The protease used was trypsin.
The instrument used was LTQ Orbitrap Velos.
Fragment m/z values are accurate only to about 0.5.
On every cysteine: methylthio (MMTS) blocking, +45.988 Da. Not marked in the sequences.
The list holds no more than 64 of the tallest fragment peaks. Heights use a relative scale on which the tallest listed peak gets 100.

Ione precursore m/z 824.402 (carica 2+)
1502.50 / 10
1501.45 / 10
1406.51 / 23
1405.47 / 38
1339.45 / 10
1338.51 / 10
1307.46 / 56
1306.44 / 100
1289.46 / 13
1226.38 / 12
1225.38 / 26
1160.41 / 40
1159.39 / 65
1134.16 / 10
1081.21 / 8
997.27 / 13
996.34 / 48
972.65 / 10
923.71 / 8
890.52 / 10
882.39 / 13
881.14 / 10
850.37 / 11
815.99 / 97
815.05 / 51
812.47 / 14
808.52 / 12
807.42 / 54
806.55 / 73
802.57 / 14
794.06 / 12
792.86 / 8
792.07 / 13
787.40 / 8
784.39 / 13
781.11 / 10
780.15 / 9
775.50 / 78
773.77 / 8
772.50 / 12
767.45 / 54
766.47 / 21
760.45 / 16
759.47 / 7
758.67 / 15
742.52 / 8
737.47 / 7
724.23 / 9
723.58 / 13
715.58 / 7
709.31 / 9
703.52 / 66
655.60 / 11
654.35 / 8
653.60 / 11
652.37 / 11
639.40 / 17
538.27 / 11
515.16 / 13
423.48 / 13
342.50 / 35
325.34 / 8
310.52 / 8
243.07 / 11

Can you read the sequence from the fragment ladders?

Precursor m/z = 824.402, charge = 2+, neutral mass = 1646.789 Da.

y series from the C-terminal end, starting value H2O + H+ (19.018):
y? 538.27: +519.25 = a gap, left open
y? 639.40: +101.13 = T
y? 767.45: +128.05 = K/Q
y? 882.39: +114.94 = D
y? 996.34: +113.95 = N
y? 1159.39: +163.05 = Y
y? 1306.44: +147.05 = F
y? 1405.47: +99.03 = V
From the last y ion up to MH+: 242.33 = maybe E + L/I, or K/Q + N; order not shown

b-ion ladder, read starting at the N-terminus, from a single proton (1.007):
b2 243.07: +242.06 = maybe E + L/I, or K/Q + N; order not shown
b? 652.37: +409.30 = a gap, left open
b? 766.47: +114.10 = N
b? 881.14: +114.67 = D
b? 1225.38: +344.24 = a gap, left open
b? 1338.51: +113.13 = L/I
b? 1501.45: +162.94 = Y
End of the b ladder to MH+ - H2O: 128.34 = K/Q

Given the precursor mass, the b ion at 1225.38 and the y ion at 538.27 break bonds that are 114.85 apart: D

The steps fix <242.06>VFYND(K/Q)TDLY(K/Q), where a mass stands for residues that they leave open. L is written for L/I.

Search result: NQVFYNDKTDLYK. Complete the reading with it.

242.06: NQ, 242.102 by calculation
The whole peptide comes to 1646.794 Da, against 1646.789 measured.

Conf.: confident
Peak annotations:
m/z 1306.44: y10
m/z 703.52: y11^2+
m/z 1159.39: y9
m/z 1307.46: y10 iso1
m/z 767.45: y6
m/z 815.05: parent-18^2+
m/z 996.34: y8
m/z 1160.41: y9 iso1
m/z 1405.47: y11
m/z 1225.38: b10
m/z 1406.51: y11 iso1
m/z 766.47: b6
m/z 639.40: y5
m/z 882.39: y7
m/z 997.27: y8 iso1
m/z 1289.46: y10-17
m/z 1226.38: b10 iso1
m/z 652.37: b5
m/z 538.27: y4
m/z 243.07: b2
m/z 1502.50: b12 iso1
m/z 1501.45: b12
m/z 1339.45: b11 iso1
m/z 1338.51: b11
m/z 881.14: b7
m/z 742.52: b12-18^2+
m/z 325.34: b3-17